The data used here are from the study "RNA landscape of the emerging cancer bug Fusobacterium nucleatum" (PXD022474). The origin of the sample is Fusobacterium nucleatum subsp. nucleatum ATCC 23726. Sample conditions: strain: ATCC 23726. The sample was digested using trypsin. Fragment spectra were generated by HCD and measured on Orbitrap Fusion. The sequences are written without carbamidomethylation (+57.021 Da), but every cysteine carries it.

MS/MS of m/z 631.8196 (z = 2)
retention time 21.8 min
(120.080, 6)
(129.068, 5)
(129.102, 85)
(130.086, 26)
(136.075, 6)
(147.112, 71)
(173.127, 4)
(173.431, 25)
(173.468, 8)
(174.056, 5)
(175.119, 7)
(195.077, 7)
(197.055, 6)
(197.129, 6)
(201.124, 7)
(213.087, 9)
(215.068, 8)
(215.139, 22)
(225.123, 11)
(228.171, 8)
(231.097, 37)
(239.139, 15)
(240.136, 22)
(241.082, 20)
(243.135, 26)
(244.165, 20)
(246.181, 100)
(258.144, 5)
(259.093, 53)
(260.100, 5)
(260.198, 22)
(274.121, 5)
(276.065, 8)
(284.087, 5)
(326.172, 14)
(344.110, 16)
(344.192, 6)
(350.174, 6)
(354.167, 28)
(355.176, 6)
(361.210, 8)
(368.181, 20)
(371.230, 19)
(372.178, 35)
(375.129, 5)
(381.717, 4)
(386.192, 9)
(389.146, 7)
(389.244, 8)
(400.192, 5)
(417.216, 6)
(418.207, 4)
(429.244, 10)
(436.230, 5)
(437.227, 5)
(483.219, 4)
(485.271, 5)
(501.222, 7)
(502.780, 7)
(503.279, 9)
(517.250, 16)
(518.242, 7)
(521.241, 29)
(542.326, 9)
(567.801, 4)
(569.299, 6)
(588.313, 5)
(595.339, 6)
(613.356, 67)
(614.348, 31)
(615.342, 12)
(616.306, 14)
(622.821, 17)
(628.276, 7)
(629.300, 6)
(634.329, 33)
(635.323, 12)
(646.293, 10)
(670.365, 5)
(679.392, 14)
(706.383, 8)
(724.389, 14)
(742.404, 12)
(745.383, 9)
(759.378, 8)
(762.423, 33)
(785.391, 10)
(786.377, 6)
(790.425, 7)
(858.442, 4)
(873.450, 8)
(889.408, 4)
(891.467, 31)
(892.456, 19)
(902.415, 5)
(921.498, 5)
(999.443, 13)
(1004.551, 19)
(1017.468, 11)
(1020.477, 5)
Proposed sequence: EELEKICDVK
Est. probability: 99%
Chemical formula: C53H91N13O20S
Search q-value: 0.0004
Protein match: 2-hydroxyglutaryl-CoA dehydratase D-component (hgdB, D5RC19)
Protein positions: 148-157
Order taken from the database: none
Peak identities: 129.102: y(1)-H2O+ | 130.086: y(1)-NH3+ | 147.112: y(1)+ | 215.139: internal EL-CO | 225.123: internal EL-H2O | 228.171: y(2)-H2O+ | 231.097: a(2)+ | 240.136: internal EK-H2O | 241.082: b(2)-H2O+ | 243.135: internal EL | 246.181: y(2)+ | 258.144: internal EK | 259.093: b(2)+ | 276.065: internal CD | 354.167: b(3)-H2O+ | 361.210: y(3)+ | 371.230: internal LEK | 372.178: b(3)+ | 381.717: y(6)++ | 437.227: y(7)-H2O++ | 483.219: b(4)-H2O+ | 501.222: b(4)+ | 502.780: y(8)++ | 517.250: internal KICD | 521.241: y(4)+ | 622.821: prec-H2O++ | 634.329: y(5)+ | 724.389: b(6)-H2O+ | 742.404: b(6)+ | 762.423: y(6)+ | 873.450: y(7)-H2O+ | 891.467: y(7)+ | 999.443: b(8)-H2O+ | 1004.551: y(8)+ | 1017.468: b(8)+